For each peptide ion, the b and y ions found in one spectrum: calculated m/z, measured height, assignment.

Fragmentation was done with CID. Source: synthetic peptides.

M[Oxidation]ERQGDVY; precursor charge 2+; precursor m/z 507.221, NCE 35
182.081=39 <y1>
277.085=2 <b2>
281.126=17 <b4++>
281.150=17 <y2>
367.150=27 <b6++>
396.177=2 <y3>
416.685=100 <b7++>
433.186=8 <b3>
453.198=5 <y4>
561.245=5 <b4>
581.257=6 <y5>
618.266=4 <b5>
733.293=41 <b6>
737.358=5 <y6>
832.362=87 <b7>
866.400=1 <y7>

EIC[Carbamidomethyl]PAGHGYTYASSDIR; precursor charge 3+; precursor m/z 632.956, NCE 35
202.119=1 <y3++>
243.134=3 <b2>
288.203=20 <y2>
289.151=3 <y5++>
324.669=2 <y6++>
383.171=1 <b7++>
403.165=9 <b3>
403.230=9 <y3>
406.201=10 <y7++>
456.725=6 <y8++>
490.262=18 <y4>
493.213=2 <b9++>
500.217=1 <b4>
538.256=1 <y9++>
543.737=3 <b10++>
566.767=1 <y10++>
571.254=1 <b5>
577.294=62 <y5>
625.269=1 <b11++>
628.276=1 <b6>
635.297=1 <y11++>
648.331=40 <y6>
660.788=9 <b12++>
663.807=8 <y12++>
699.326=2 <y13++>
704.304=7 <b13++>
747.820=100 <b14++>
747.852=100 <y14++>
765.335=2 <b7>
805.333=16 <b15++>
811.394=16 <y7>
822.356=1 <b8>
827.868=52 <y15++>
861.875=1 <b16++>
884.410=1 <y16++>
912.442=9 <y8>
985.420=2 <b9>
1075.505=1 <y9>
1086.467=1 <b10>
1132.527=1 <y10>
1249.531=1 <b11>
1269.586=1 <y11>
1320.568=1 <b12>
1326.607=1 <y12>

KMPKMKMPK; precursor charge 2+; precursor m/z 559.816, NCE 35
243.149=27 <b4++>
244.166=13 <y2>
252.154=2 <y4++>
260.143=21 <b2>
357.195=23 <b3>
375.206=34 <y3>
430.248=13 <y7++>
438.237=10 <b7++>
485.290=64 <b4>
495.768=61 <y8++>
503.301=91 <y4>
616.331=24 <b5>
634.341=14 <y5>
744.426=92 <b6>
762.436=10 <y6>
859.489=15 <y7>
875.466=26 <b7>
972.519=100 <b8>
990.530=44 <y8>

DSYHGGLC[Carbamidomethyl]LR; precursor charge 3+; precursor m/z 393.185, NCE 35
144.605=1 <y2++>
175.119=19 <y1>
203.066=11 <b2>
224.620=19 <y3++>
252.098=4 <b4++>
281.163=10 <y4++>
288.203=43 <y2>
309.119=2 <b6++>
309.673=2 <y5++>
338.184=9 <y6++>
365.661=19 <b7++>
366.130=3 <b3>
406.713=15 <y7++>
445.677=8 <b8++>
448.234=80 <y3>
488.245=100 <y8++>
502.219=4 <b9++>
503.188=31 <b4>
531.761=95 <y9++>
560.210=1 <b5>
561.318=5 <y4>
617.231=5 <b6>
618.339=5 <y5>
675.361=10 <y6>
730.315=5 <b7>
812.420=1 <y7>
890.346=1 <b8>

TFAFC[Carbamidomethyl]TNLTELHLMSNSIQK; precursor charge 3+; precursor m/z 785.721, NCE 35
249.123=87 <b2>
275.171=5 <y2>
295.169=1 <y5++>
320.160=100 <b3>
388.255=2 <y3>
404.205=1 <y7++>
460.747=6 <y8++>
467.229=43 <b4>
475.287=12 <y4>
529.277=26 <y9++>
585.819=27 <y10++>
589.330=18 <y5>
627.260=19 <b5>
650.340=56 <y11++>
676.362=36 <y6>
700.864=95 <y12++>
718.337=36 <b12++>
728.307=19 <b6>
757.406=76 <y13++>
807.403=45 <y7>
840.400=14 <b14++>
842.350=7 <b7>
883.916=4 <b15++>
920.487=39 <y8>
955.434=13 <b8>
1056.482=37 <b9>
1057.546=29 <y9>
1170.630=13 <y10>
1185.525=9 <b10>
1298.609=5 <b11>
1299.673=5 <y11>
1400.720=6 <y12>
1435.667=1 <b12>
1548.752=1 <b13>
1679.792=1 <b14>
1728.895=1 <y15>
1880.867=1 <b16>

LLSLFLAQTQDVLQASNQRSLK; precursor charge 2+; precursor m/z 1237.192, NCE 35
347.229=1 <y3>
427.292=3 <b4>
503.330=7 <y4>
574.360=9 <b5>
622.359=5 <y11++>
631.389=5 <y5>
679.873=2 <y12++>
687.444=14 <b6>
743.902=15 <y13++>
745.432=29 <y6>
758.481=12 <b7>
794.426=3 <y14++>
832.464=62 <y7>
858.455=5 <y15++>
886.540=24 <b8>
893.974=23 <y16++>
903.501=70 <y8>
950.516=15 <y17++>
987.587=10 <b9>
1024.050=41 <y18++>
1031.559=73 <y9>
1064.081=10 <b19++>
1080.592=23 <y19++>
1107.598=12 <b20++>
1115.646=53 <b10>
1124.108=58 <y20++>
1144.643=86 <y10>
1180.650=38 <y21++>
1230.673=4 <b11>
1243.712=65 <y11>
1329.741=9 <b12>
1358.739=74 <y12>
1442.825=11 <b13>
1486.797=47 <y13>
1570.884=34 <b14>
1587.845=100 <y14>
1641.921=20 <b15>
1715.903=57 <y15>
1728.953=6 <b16>
1786.941=69 <y16>
1842.996=4 <b17>
1900.025=32 <y17>
1971.055=3 <b18>

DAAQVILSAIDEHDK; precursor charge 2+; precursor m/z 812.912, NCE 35
258.108=5 <b3>
262.140=3 <y2>
386.167=14 <b4>
399.199=7 <y3>
414.198=3 <y7++>
485.235=31 <b5>
514.256=3 <y9++>
528.241=16 <y4>
598.320=64 <b6>
620.333=3 <y11++>
643.268=39 <y5>
682.346=16 <b13++>
684.362=20 <y12++>
711.404=35 <b7>
719.880=23 <y13++>
739.860=15 <b14++>
755.399=27 <y14++>
756.352=38 <y6>
798.436=21 <b8>
827.389=40 <y7>
869.473=7 <b9>
914.421=97 <y8>
982.557=12 <b10>
1027.505=100 <y9>
1097.584=11 <b11>
1140.589=95 <y10>
1226.626=3 <b12>
1239.658=33 <y11>
1363.685=10 <b13>
1367.717=4 <y12>
1478.712=14 <b14>

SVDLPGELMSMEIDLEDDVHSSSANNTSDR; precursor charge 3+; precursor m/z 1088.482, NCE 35
377.178=1 <y3>
389.178=1 <y7++>
415.219=2 <b4>
432.694=1 <y8++>
476.210=1 <y9++>
478.226=1 <y4>
512.271=1 <b5>
519.726=1 <y10++>
569.293=1 <b6>
588.255=1 <y11++>
592.269=1 <y5>
637.790=1 <y12++>
695.303=1 <y13++>
698.336=1 <b7>
706.311=1 <y6>
752.817=1 <y14++>
777.349=1 <y7>
811.420=1 <b8>
817.338=1 <y15++>
864.381=1 <y8>
873.880=1 <y16++>
931.393=2 <y17++>
942.460=2 <b9>
951.413=3 <y9>
1029.492=1 <b10>
1038.445=1 <y10>
1052.457=4 <y19++>
1113.501=1 <b20++>
1117.977=3 <y20++>
1157.017=1 <b21++>
1160.533=1 <b11>
1161.493=9 <y21++>
1175.504=1 <y11>
1200.533=1 <b22++>
1227.013=5 <y22++>
1244.049=1 <b23++>
1274.572=1 <y12>
1279.567=1 <b24++>
1283.555=11 <y23++>
1289.575=1 <b12>
1336.589=1 <b25++>
1348.077=1 <y24++>
1376.587=7 <y25++>
1389.599=1 <y13>
1393.610=1 <b26++>
1402.659=1 <b13>
1425.114=100 <y26++>
1481.656=2 <y27++>
1487.650=1 <b28++>
1504.626=1 <y14>
1517.686=1 <b14>
1539.169=8 <y28++>
1545.164=1 <b29++>
1588.703=1 <y29++>
1630.770=1 <b15>
1633.668=1 <y15>
1746.753=1 <y16>
1759.813=1 <b16>
1874.840=1 <b17>
1974.864=1 <y18>
1989.867=1 <b18>

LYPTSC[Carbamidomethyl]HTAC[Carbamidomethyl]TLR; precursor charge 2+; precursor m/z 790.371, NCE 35
277.155=1 <b2>
288.203=1 <y2>
361.187=1 <y6++>
374.207=1 <b3>
389.251=1 <y3>
429.716=1 <y7++>
430.192=1 <b7++>
475.255=1 <b4>
509.731=1 <y8++>
516.234=1 <b9++>
549.281=3 <y4>
553.247=2 <y9++>
562.287=1 <b5>
603.771=2 <y10++>
620.318=3 <y5>
652.298=100 <y11++>
703.316=1 <b12++>
721.366=4 <y6>
722.318=2 <b6>
733.829=5 <y12++>
858.425=5 <y7>
859.377=2 <b7>
960.424=2 <b8>
1018.456=3 <y8>
1031.462=1 <b9>
1105.488=3 <y9>
1191.492=1 <b10>
1206.535=1 <y10>
1292.540=1 <b11>
1303.588=6 <y11>
1405.624=30 <b12>